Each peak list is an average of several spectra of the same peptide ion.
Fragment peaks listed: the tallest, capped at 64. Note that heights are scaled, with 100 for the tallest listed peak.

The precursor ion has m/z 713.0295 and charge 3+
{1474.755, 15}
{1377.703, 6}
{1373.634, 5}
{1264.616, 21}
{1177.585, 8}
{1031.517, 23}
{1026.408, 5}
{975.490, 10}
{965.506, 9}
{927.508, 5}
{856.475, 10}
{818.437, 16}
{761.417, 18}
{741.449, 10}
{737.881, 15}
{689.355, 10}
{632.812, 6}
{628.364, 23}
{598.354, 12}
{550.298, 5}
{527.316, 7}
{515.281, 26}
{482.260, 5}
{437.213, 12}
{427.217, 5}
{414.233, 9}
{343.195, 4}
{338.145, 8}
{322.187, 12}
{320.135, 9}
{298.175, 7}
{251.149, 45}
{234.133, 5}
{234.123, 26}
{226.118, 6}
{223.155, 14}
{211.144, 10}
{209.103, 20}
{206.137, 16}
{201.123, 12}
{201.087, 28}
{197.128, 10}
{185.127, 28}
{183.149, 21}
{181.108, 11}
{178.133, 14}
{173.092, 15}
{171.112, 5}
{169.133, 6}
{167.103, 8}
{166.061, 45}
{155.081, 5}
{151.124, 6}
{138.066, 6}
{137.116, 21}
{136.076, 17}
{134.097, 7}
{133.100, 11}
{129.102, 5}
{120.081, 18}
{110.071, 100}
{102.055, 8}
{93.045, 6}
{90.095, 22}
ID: K(+8.01)AIDEAKDDDTADILTAASR(+10.01) 90%
Theoretical neutral mass: 2136.0665 Da
Bonds covered: 9 of 19
Matched peaks:
{1474.755, 15} (n/a)
{1377.703, 6} (n/a)
{1373.634, 5} (y13)
{1264.616, 21} (n/a)
{1177.585, 8} (n/a)
{1031.517, 23} (n/a)
{1026.408, 5} (n/a)
{975.490, 10} (n/a)
{965.506, 9} (n/a)
{927.508, 5} (y9)
{856.475, 10} (y8)
{818.437, 16} (n/a)
{761.417, 18} (n/a)
{741.449, 10} (y7)
{737.881, 15} (n/a)
{689.355, 10} (n/a)
{632.812, 6} (n/a)
{628.364, 23} (y6)
{598.354, 12} (n/a)
{550.298, 5} (n/a)
{527.316, 7} (n/a)
{515.281, 26} (y5)
{482.260, 5} (n/a)
{437.213, 12} (n/a)
{427.217, 5} (n/a)
{414.233, 9} (y4)
{343.195, 4} (y3)
{338.145, 8} (n/a)
{322.187, 12} (n/a)
{320.135, 9} (n/a)
{298.175, 7} (n/a)
{251.149, 45} (n/a)
{234.133, 5} (n/a)
{234.123, 26} (n/a)
{226.118, 6} (n/a)
{223.155, 14} (n/a)
{211.144, 10} (n/a)
{209.103, 20} (n/a)
{206.137, 16} (n/a)
{201.123, 12} (n/a)
{201.087, 28} (n/a)
{197.128, 10} (n/a)
{185.127, 28} (y1)
{183.149, 21} (n/a)
{181.108, 11} (n/a)
{178.133, 14} (n/a)
{173.092, 15} (n/a)
{171.112, 5} (n/a)
{169.133, 6} (n/a)
{167.103, 8} (n/a)
{166.061, 45} (n/a)
{155.081, 5} (n/a)
{151.124, 6} (n/a)
{138.066, 6} (n/a)
{137.116, 21} (n/a)
{136.076, 17} (n/a)
{134.097, 7} (n/a)
{133.100, 11} (n/a)
{129.102, 5} (n/a)
{120.081, 18} (n/a)
{110.071, 100} (n/a)
{102.055, 8} (imm. E)
{93.045, 6} (n/a)
{90.095, 22} (n/a)

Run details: Sample species: Escherichia coli. Fragmented using HCD.